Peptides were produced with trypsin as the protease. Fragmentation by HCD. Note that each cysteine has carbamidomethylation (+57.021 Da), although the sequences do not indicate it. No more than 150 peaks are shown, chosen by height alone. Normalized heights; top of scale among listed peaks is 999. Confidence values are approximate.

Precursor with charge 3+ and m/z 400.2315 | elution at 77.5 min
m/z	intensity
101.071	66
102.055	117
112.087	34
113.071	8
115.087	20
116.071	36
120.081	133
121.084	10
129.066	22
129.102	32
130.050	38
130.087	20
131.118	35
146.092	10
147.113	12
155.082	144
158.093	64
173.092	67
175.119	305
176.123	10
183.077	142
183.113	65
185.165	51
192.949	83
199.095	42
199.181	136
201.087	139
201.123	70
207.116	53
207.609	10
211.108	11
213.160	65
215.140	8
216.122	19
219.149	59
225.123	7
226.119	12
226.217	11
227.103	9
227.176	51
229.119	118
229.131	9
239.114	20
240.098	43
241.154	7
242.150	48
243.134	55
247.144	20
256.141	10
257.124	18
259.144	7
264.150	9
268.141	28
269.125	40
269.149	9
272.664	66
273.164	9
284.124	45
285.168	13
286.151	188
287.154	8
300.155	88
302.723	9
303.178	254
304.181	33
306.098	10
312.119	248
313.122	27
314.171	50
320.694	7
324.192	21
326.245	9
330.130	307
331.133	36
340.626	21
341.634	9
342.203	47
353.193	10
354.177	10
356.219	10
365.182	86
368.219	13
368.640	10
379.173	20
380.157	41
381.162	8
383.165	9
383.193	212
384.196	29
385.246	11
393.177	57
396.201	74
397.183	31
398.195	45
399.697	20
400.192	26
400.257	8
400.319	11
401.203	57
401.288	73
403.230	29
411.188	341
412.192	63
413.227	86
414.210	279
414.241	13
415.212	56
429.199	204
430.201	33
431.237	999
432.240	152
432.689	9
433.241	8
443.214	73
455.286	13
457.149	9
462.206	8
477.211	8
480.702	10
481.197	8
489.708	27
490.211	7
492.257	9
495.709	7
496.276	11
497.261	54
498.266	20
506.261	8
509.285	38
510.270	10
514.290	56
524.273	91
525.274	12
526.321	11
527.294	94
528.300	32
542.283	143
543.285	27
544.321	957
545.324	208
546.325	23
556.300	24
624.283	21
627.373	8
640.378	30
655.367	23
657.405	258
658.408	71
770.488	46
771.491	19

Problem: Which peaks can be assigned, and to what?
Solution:
- y1, 175.12
- y2, 303.18
- y3, 431.24
- y3++, 216.12
- y4, 544.32
- y4++, 272.66
- y5, 657.41
- y6, 770.49
- b2, 201.09
- b3, 330.13
- b4, 429.20
- b5, 542.28
- b6, 655.37
- y1-NH3, 158.09
- y2-H2O, 285.17
- y2-NH3, 286.15
- y3-H2O, 413.23
- y3-NH3, 414.21
- y3-NH3++, 207.61
- y4-NH3, 527.29
- y4-NH3++, 264.15
- y5-NH3, 640.38
- y5-NH3++, 320.69
- y9-H2O++, 526.32
- b2-H2O, 183.08
- b3-H2O, 312.12
- b4-H2O, 411.19
- b5-H2O, 524.27
- a1, 102.06
- a2, 173.09
- a4, 401.20
- a5, 514.29
- a6, 627.37
- int VL-CO, 185.17
- int LL-CO, 199.18
- int EV-CO, 201.12
- int EV-H2O, 211.11
- int VL, 213.16
- int LL, 227.18
- int EV, 229.12
- int QQ-CO, 229.13
- int LQ, 242.15
- int QQ, 257.12
- int AEV, 300.16
- int EVL-H2O, 324.19
- int VLL, 326.25
- int EVL, 342.20
- int EVLL, 455.29
- immonium Q, 101.07
- immonium R-NH3, 112.09
- y1 13C, 176.12
- y4++ 13C, 273.16
- y2-NH3 13C, 287.15
- y2 13C, 304.18
- b3-H2O 13C, 313.12
- b3 13C, 331.13
- b4-H2O 13C, 412.19
- y3-NH3 13C, 415.21
- b4 13C, 430.20
- y3 13C, 432.24
- y3 13C2, 433.24
- b5-H2O 13C, 525.27
- y4-NH3 13C, 528.30
- b5 13C, 543.29
- y4 13C, 545.32
- y4 13C2, 546.33
- y5 13C, 658.41
- y6 13C, 771.49

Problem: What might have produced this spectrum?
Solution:
1) EAEVLLLQQR	almost certain

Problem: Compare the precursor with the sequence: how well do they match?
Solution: Calc. m/z 400.2312, error +0.8 ppm.

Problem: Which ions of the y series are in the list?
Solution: y1, y2, y3, y4, y5 and y6.

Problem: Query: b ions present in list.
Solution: b2, b3, b4, b5 and b6.